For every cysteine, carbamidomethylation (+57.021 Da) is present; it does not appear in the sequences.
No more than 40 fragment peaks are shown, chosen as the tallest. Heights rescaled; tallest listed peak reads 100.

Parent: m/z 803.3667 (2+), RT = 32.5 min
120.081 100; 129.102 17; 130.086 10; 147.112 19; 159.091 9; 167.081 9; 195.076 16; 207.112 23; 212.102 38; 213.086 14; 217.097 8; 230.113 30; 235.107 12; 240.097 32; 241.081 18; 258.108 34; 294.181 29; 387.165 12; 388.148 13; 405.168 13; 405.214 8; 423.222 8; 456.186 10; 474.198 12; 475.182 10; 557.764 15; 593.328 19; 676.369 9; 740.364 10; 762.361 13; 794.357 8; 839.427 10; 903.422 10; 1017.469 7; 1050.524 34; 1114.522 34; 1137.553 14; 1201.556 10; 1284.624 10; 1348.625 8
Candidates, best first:
- QEFSPNYM(ox)GLEFK, probability 99%
Modified residues: oxidation on M8
Molecular formula: C73H104N16O23S
Monoisotopic mass: 1604.7181 Da
Matched intensity: 88%
Organism: Homo sapiens
Marked peaks: y1+ (147.112) | y2+ (294.181) | y3+ (423.222) | y5+ (593.328) | y6+ (740.364) | y7+ (903.422) | y8+ (1017.469) | y9+ (1114.522) | y9++ (557.764) | y10+ (1201.556) | y11+ (1348.625) | b2+ (258.108) | y1-H2O+ (129.102) | y1-NH3+ (130.086) | y3-H2O+ (405.214) | y6-CH4SO+ (676.369) | y7-CH4SO+ (839.427) | y9-CH4SO+ (1050.524) | y10-CH4SO+ (1137.553) | y11-CH4SO+ (1284.624) | b2-H2O+ (240.097) | b2-NH3+ (241.081) | b3-H2O+ (387.165) | b3-NH3+ (388.148) | b4-H2O+ (474.198) | b4-NH3+ (475.182) | a2+ (230.113) | precursor-H2O++ (794.357) | internal FS-CO (207.112) | internal PN (212.102) | internal FS-H2O (217.097) | internal FS (235.107) | Imm-F (120.081)

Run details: The sample under study is from Homo sapiens. Conditions of this sample: material: urine; clinical group: healthy; extract: protein fraction (ultrafiltration retentate, digested); fraction: fraction 3-5; method: LC-MS/MS, Q Exactive. Acquired with HCD fragmentation.